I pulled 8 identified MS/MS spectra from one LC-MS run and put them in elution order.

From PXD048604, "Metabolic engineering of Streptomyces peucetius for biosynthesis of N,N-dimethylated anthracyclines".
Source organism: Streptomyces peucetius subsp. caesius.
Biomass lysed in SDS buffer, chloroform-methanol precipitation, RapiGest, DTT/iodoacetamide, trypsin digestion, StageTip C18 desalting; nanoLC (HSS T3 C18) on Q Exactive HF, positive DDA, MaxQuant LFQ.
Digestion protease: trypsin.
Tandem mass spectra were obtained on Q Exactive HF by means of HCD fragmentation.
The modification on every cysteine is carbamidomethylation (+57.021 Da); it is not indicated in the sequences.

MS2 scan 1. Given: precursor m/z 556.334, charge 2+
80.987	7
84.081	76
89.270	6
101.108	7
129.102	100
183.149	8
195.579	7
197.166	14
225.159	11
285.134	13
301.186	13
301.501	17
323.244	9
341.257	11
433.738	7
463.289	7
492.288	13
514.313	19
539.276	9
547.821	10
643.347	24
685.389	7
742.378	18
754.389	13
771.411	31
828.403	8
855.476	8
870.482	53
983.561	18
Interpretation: KLVQEGRPGK
How sure: 99%
Share of listed intensity explained: 75%
Taxon: Streptomyces peucetius
Identified fragments:
80.987	7	?
84.081	76	Imm-K-NH3
89.270	6	?
101.108	7	a1+
129.102	100	y1-H2O+
183.149	8	?
195.579	7	?
197.166	14	?
225.159	11	b2-NH3+
285.134	13	?
301.186	13	y3+
301.501	17	?
323.244	9	b3-H2O+
341.257	11	b3+
433.738	7	?
463.289	7	?
492.288	13	y9++
514.313	19	y5+
539.276	9	?
547.821	10	prec-NH3++
643.347	24	y6+
685.389	7	?
742.378	18	?
754.389	13	y7-NH3+
771.411	31	y7+
828.403	8	?
855.476	8	?
870.482	53	y8+
983.561	18	y9+

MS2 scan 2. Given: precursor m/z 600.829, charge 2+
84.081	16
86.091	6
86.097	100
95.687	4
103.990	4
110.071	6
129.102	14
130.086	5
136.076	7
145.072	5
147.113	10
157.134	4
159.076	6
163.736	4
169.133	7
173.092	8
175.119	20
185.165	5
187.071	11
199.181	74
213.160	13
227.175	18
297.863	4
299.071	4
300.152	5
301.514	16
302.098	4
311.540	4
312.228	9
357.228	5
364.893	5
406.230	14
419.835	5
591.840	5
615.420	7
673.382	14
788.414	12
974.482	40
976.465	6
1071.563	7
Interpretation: LLGEDAPVSTAK
How sure: 90%
Share of listed intensity explained: 68%
Taxon: Streptomyces peucetius
Identified fragments:
84.081	16	Imm-K-NH3
86.091	6	?
86.097	100	Imm-L/I
95.687	4	?
103.990	4	?
110.071	6	?
129.102	14	y1-H2O+
130.086	5	y1-NH3+
136.076	7	?
145.072	5	?
147.113	10	y1+
157.134	4	?
159.076	6	GE-CO internal
163.736	4	?
169.133	7	?
173.092	8	TA internal
175.119	20	?
185.165	5	?
187.071	11	GE internal
199.181	74	a2+
213.160	13	?
227.175	18	b2+
297.863	4	?
299.071	4	?
300.152	5	?
301.514	16	?
302.098	4	GED internal
311.540	4	?
312.228	9	?
357.228	5	?
364.893	5	?
406.230	14	y4+
419.835	5	?
591.840	5	?
615.420	7	?
673.382	14	y7+
788.414	12	y8+
974.482	40	y10+
976.465	6	?
1071.563	7	?

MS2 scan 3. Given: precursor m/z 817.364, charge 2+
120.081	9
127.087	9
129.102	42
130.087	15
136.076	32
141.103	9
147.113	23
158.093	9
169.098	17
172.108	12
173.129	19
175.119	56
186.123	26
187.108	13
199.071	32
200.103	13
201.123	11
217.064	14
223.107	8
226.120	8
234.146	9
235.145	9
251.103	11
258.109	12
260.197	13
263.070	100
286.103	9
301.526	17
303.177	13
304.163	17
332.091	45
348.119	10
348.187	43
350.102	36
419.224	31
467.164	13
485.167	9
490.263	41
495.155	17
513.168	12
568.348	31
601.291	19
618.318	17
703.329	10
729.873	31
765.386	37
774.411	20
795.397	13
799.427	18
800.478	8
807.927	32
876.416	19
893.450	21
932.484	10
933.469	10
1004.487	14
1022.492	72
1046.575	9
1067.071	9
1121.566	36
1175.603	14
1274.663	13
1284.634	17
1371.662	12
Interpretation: M[Oxidation]DSYVEQFQAAGGSK
How sure: 99%
Share of listed intensity explained: 62%
Taxon: Streptomyces peucetius
Identified fragments:
120.081	9	Imm-F
127.087	9	?
129.102	42	y1-H2O+
130.087	15	y1-NH3+
136.076	32	Imm-Y
141.103	9	?
147.113	23	y1+
158.093	9	?
169.098	17	?
172.108	12	QA-CO internal
173.129	19	?
175.119	56	?
186.123	26	?
187.108	13	?
199.071	32	b2-CH4SO+
200.103	13	QA internal
201.123	11	?
217.064	14	?
223.107	8	SY-CO internal
226.120	8	?
234.146	9	y2+
235.145	9	?
251.103	11	SY internal
258.109	12	EQ internal
260.197	13	?
263.070	100	b2+
286.103	9	b3-CH4SO+
301.526	17	?
303.177	13	?
304.163	17	?
332.091	45	b3-H2O+
348.119	10	?
348.187	43	y4+
350.102	36	b3+
419.224	31	y5+
467.164	13	?
485.167	9	a4+
490.263	41	y6+
495.155	17	b4-H2O+
513.168	12	b4+
568.348	31	?
601.291	19	y7-NH3+
618.318	17	y7+
703.329	10	?
729.873	31	?
765.386	37	y8+
774.411	20	?
795.397	13	?
799.427	18	?
800.478	8	?
807.927	32	?
876.416	19	y9-NH3+
893.450	21	y9+
932.484	10	?
933.469	10	?
1004.487	14	y10-H2O+
1022.492	72	y10+
1046.575	9	?
1067.071	9	?
1121.566	36	y11+
1175.603	14	?
1274.663	13	?
1284.634	17	y12+
1371.662	12	y13+

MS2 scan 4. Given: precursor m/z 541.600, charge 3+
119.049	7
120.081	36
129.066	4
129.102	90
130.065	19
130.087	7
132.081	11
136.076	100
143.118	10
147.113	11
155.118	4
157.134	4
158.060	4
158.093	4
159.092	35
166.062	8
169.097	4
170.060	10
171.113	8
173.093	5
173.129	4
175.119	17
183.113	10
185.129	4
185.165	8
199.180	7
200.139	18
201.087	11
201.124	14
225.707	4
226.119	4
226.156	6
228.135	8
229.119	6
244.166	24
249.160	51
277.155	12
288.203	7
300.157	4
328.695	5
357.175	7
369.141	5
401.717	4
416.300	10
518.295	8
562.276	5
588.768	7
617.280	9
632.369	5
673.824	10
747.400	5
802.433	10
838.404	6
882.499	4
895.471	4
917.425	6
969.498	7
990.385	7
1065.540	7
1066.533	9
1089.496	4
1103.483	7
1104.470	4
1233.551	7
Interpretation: YLLGSGDDSREWPK
How sure: 99%
Share of listed intensity explained: 50%
Identified fragments:
119.049	7	?
120.081	36	?
129.066	4	?
129.102	90	y1-H2O+
130.065	19	?
130.087	7	y1-NH3+
132.081	11	?
136.076	100	Imm-Y
143.118	10	?
147.113	11	y1+
155.118	4	?
157.134	4	?
158.060	4	?
158.093	4	?
159.092	35	Imm-W
166.062	8	?
169.097	4	?
170.060	10	?
171.113	8	?
173.093	5	?
173.129	4	?
175.119	17	?
183.113	10	?
185.129	4	?
185.165	8	?
199.180	7	?
200.139	18	?
201.087	11	?
201.124	14	?
225.707	4	?
226.119	4	?
226.156	6	y2-H2O+
228.135	8	?
229.119	6	?
244.166	24	y2+
249.160	51	a2+
277.155	12	b2+
288.203	7	?
300.157	4	?
328.695	5	?
357.175	7	?
369.141	5	?
401.717	4	y6++
416.300	10	?
518.295	8	?
562.276	5	?
588.768	7	y10++
617.280	9	y11++
632.369	5	?
673.824	10	y12++
747.400	5	?
802.433	10	?
838.404	6	?
882.499	4	?
895.471	4	?
917.425	6	?
969.498	7	?
990.385	7	?
1065.540	7	?
1066.533	9	?
1089.496	4	y9+
1103.483	7	?
1104.470	4	?
1233.551	7	y11+

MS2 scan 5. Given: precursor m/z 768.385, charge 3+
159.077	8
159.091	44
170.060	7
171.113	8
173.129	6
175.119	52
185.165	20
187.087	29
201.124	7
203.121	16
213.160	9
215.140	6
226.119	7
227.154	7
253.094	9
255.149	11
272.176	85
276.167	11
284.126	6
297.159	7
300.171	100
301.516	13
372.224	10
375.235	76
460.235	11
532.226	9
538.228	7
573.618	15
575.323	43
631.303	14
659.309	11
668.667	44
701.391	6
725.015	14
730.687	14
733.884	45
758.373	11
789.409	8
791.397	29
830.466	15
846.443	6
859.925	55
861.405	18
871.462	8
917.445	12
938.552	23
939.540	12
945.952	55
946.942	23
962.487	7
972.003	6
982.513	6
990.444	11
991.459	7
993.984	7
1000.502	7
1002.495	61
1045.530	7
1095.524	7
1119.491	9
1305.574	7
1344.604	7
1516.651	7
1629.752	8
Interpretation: LWLGDHDSTEYRGAVLDVTR
How sure: 99%
Share of listed intensity explained: 66%
Identified fragments:
159.077	8	?
159.091	44	Imm-W
170.060	7	?
171.113	8	LG internal
173.129	6	VT-CO internal
175.119	52	y1+
185.165	20	VL-CO internal
187.087	29	?
201.124	7	VT internal
203.121	16	?
213.160	9	VL internal
215.140	6	?
226.119	7	?
227.154	7	?
253.094	9	DH internal
255.149	11	?
272.176	85	a2+
276.167	11	y2+
284.126	6	?
297.159	7	?
300.171	100	b2+
301.516	13	?
372.224	10	?
375.235	76	y3+
460.235	11	?
532.226	9	?
538.228	7	?
573.618	15	?
575.323	43	y10++
631.303	14	?
659.309	11	?
668.667	44	y18+++
701.391	6	?
725.015	14	?
730.687	14	y19+++
733.884	45	y13++
758.373	11	?
789.409	8	?
791.397	29	y14++
830.466	15	y8+
846.443	6	?
859.925	55	y15++
861.405	18	?
871.462	8	?
917.445	12	y16++
938.552	23	?
939.540	12	?
945.952	55	y17++
946.942	23	?
962.487	7	?
972.003	6	?
982.513	6	?
990.444	11	?
991.459	7	?
993.984	7	y18-NH3++
1000.502	7	?
1002.495	61	y18++
1045.530	7	?
1095.524	7	y19++
1119.491	9	?
1305.574	7	?
1344.604	7	?
1516.651	7	?
1629.752	8	?

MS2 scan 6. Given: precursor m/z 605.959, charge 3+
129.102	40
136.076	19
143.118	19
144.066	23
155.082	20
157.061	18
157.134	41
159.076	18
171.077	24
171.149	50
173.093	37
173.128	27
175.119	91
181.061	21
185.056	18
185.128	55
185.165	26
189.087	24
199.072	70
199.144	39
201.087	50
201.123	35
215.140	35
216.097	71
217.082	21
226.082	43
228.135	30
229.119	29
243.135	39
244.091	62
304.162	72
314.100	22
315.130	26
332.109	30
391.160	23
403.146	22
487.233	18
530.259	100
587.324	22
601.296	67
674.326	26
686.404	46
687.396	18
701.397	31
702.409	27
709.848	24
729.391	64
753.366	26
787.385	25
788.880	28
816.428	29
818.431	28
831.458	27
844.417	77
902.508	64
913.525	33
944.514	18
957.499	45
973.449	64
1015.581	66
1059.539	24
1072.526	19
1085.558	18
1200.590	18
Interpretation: DTDAVELVADTSHGMVR
How sure: 90%
Share of listed intensity explained: 17%
Identified fragments:
129.102	40	?
136.076	19	?
143.118	19	?
144.066	23	?
155.082	20	?
157.061	18	?
157.134	41	?
159.076	18	?
171.077	24	?
171.149	50	?
173.093	37	?
173.128	27	?
175.119	91	y1+
181.061	21	?
185.056	18	?
185.128	55	?
185.165	26	?
189.087	24	a2+
199.072	70	b2-H2O+
199.144	39	?
201.087	50	?
201.123	35	?
215.140	35	?
216.097	71	?
217.082	21	b2+
226.082	43	?
228.135	30	?
229.119	29	?
243.135	39	?
244.091	62	?
304.162	72	?
314.100	22	b3-H2O+
315.130	26	?
332.109	30	b3+
391.160	23	?
403.146	22	b4+
487.233	18	y9++
530.259	100	?
587.324	22	?
601.296	67	?
674.326	26	?
686.404	46	?
687.396	18	?
701.397	31	?
702.409	27	?
709.848	24	?
729.391	64	?
753.366	26	?
787.385	25	y7+
788.880	28	?
816.428	29	?
818.431	28	?
831.458	27	?
844.417	77	?
902.508	64	?
913.525	33	?
944.514	18	?
957.499	45	?
973.449	64	y9+
1015.581	66	?
1059.539	24	?
1072.526	19	y10+
1085.558	18	?
1200.590	18	?

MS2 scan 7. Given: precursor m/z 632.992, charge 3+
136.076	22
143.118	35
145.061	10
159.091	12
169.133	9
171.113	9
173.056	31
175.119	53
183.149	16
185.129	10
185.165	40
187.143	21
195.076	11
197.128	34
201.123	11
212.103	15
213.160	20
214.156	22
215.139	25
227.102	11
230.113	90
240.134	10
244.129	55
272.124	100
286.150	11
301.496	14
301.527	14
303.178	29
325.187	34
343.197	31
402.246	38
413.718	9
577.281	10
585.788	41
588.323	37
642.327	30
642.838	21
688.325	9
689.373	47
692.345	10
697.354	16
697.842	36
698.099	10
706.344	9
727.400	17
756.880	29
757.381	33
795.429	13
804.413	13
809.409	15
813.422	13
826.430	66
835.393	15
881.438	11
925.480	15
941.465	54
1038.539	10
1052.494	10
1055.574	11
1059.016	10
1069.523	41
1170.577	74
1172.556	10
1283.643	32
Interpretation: DGVLTQITQDHTWVQR
How sure: 99%
Share of listed intensity explained: 79%
Taxon: Streptomyces peucetius
Identified fragments:
136.076	22	?
143.118	35	?
145.061	10	a2+
159.091	12	Imm-W
169.133	9	?
171.113	9	?
173.056	31	b2+
175.119	53	y1+
183.149	16	?
185.129	10	?
185.165	40	VL-CO internal
187.143	21	LT-CO internal
195.076	11	?
197.128	34	LT-H2O internal
201.123	11	?
212.103	15	TQ-H2O internal
213.160	20	VL internal
214.156	22	?
215.139	25	LT internal
227.102	11	?
230.113	90	TQ internal
240.134	10	?
244.129	55	a3+
272.124	100	b3+
286.150	11	y2-NH3+
301.496	14	?
301.527	14	?
303.178	29	y2+
325.187	34	LTQ-H2O internal
343.197	31	LTQ internal
402.246	38	y3+
413.718	9	y6++
577.281	10	y9-NH3++
585.788	41	y9++
588.323	37	y4+
642.327	30	y10++
642.838	21	?
688.325	9	?
689.373	47	y5+
692.345	10	?
697.354	16	y11-H2O++
697.842	36	y11-NH3++
698.099	10	?
706.344	9	?
727.400	17	b7+
756.880	29	y12++
757.381	33	y12++ M+1
795.429	13	?
804.413	13	y13-H2O++
809.409	15	y6-NH3+
813.422	13	y13++
826.430	66	y6+
835.393	15	?
881.438	11	?
925.480	15	?
941.465	54	y7+
1038.539	10	?
1052.494	10	y8-NH3+
1055.574	11	?
1059.016	10	?
1069.523	41	y8+
1170.577	74	y9+
1172.556	10	?
1283.643	32	y10+

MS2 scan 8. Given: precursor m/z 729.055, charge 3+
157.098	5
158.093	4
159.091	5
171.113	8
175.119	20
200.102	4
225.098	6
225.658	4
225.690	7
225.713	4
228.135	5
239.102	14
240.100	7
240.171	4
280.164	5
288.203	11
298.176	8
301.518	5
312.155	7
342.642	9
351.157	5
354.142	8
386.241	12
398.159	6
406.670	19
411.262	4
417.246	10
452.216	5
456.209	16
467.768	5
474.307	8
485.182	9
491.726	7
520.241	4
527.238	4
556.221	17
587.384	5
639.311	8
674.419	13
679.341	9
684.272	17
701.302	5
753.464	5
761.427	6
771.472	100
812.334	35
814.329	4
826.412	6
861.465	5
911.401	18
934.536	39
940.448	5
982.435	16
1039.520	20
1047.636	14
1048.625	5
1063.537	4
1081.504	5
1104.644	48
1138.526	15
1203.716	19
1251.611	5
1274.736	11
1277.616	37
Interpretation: SHEMAQQVAVGLYPSLLVSR
How sure: 99%
Share of listed intensity explained: 72%
Identified fragments:
157.098	5	VG internal
158.093	4	y1-NH3+
159.091	5	?
171.113	8	VA internal
175.119	20	y1+
200.102	4	AQ internal
225.098	6	b2+
225.658	4	?
225.690	7	?
225.713	4	?
228.135	5	QV internal
239.102	14	?
240.100	7	?
240.171	4	?
280.164	5	PSL-H2O internal
288.203	11	?
298.176	8	PSL internal
301.518	5	?
312.155	7	?
342.642	9	b6++
351.157	5	?
354.142	8	b3+
386.241	12	y7++
398.159	6	b7-NH3++
406.670	19	b7++
411.262	4	PSLL internal
417.246	10	?
452.216	5	?
456.209	16	b8++
467.768	5	y8++
474.307	8	y4+
485.182	9	b4+
491.726	7	b9++
520.241	4	?
527.238	4	?
556.221	17	b5+
587.384	5	y5+
639.311	8	?
674.419	13	y6+
679.341	9	?
684.272	17	b6+
701.302	5	?
753.464	5	y7-H2O+
761.427	6	?
771.472	100	y7+
812.334	35	b7+
814.329	4	?
826.412	6	?
861.465	5	?
911.401	18	b8+
934.536	39	y8+
940.448	5	?
982.435	16	b9+
1039.520	20	?
1047.636	14	y9+
1048.625	5	?
1063.537	4	?
1081.504	5	b10+
1104.644	48	y10+
1138.526	15	b11+
1203.716	19	y11+
1251.611	5	b12+
1274.736	11	y12+
1277.616	37	?